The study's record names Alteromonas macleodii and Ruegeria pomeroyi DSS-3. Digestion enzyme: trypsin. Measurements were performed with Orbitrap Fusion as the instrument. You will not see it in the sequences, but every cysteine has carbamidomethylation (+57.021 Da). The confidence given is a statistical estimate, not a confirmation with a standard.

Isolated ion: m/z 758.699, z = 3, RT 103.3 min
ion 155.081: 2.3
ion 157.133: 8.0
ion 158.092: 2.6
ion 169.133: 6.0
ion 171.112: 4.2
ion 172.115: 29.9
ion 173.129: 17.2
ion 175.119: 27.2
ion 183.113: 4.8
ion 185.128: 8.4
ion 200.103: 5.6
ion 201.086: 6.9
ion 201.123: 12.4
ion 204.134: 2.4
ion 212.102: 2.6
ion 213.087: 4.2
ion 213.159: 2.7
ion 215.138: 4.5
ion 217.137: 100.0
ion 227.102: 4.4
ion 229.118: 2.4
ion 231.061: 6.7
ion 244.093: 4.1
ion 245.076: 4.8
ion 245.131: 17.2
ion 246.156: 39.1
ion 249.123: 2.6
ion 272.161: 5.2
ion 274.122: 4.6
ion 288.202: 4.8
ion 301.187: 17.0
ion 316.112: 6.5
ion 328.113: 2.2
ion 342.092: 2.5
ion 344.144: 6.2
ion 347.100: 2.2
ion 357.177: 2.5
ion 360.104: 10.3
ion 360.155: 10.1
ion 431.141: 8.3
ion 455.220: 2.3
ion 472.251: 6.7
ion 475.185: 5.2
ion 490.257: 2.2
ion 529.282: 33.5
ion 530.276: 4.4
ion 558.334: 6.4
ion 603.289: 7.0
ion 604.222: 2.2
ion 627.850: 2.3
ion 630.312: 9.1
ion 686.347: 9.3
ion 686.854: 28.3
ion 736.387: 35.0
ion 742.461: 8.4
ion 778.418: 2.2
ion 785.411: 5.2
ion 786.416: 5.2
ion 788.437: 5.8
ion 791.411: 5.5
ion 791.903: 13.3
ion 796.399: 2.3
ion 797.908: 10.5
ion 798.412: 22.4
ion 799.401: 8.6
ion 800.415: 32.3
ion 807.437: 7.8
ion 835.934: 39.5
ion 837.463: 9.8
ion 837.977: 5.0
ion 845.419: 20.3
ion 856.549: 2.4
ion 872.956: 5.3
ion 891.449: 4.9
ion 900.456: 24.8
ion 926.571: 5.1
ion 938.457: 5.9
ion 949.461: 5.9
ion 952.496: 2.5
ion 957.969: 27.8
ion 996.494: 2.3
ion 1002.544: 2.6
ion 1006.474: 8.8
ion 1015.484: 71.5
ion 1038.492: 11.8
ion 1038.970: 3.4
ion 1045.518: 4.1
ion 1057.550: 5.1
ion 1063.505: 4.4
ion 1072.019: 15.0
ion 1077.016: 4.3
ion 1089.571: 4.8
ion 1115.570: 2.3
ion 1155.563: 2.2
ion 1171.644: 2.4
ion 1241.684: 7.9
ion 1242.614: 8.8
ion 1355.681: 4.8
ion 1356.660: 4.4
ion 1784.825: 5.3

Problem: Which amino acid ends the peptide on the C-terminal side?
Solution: Arginine (R).

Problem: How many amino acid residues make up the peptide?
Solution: Length: 20 residues.

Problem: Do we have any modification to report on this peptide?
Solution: No, none.

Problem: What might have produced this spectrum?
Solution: MLDDEAQVLSDQIGRMPEAR (confidence 0.99)

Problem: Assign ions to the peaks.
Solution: 158.092 [y1-NH3]; 171.112 [internal IG]; 173.129 [internal LS-CO]; 175.119 [y1]; 183.113 [internal LS-H2O]; 200.103 [internal AQ]; 201.086 [internal EA]; 201.123 [internal LS]; 213.159 [internal VL]; 217.137 [a2]; 227.102 [internal PE]; 229.118 [internal LD]; 231.061 [internal DD]; 244.093 [internal DQ]; 245.076 [internal DE]; 245.131 [b2]; 246.156 [y2]; 316.112 [internal DEA]; 342.092 [internal DDE-H2O]; 344.144 [internal LDD]; 357.177 [internal DQI]; 360.104 [internal DDE]; 360.155 [b3]; 431.141 [internal DDEA]; 455.220 [y4-NH3]; 472.251 [y4]; 475.185 [b4]; 529.282 [y9 2+]; 603.289 [y5]; 604.222 [b5]; 630.312 [y11 2+]; 686.854 [y12 2+]; 736.387 [y13 2+]; 791.411 [y14-H2O 2+]; 791.903 [y14-NH3 2+]; 800.415 [y14 2+]; 835.934 [y15 2+]; 891.449 [y16-H2O 2+]; 900.456 [y16 2+]; 949.461 [y17-NH3 2+]; 957.969 [y17 2+]; 1015.484 [b9]; 1057.550 [y9]; 1063.505 [y19-NH3 2+]; 1072.019 [y19 2+]; 1155.563 [y10-NH3]; 1355.681 [y12-NH3]; 1784.825 [b16-H2O]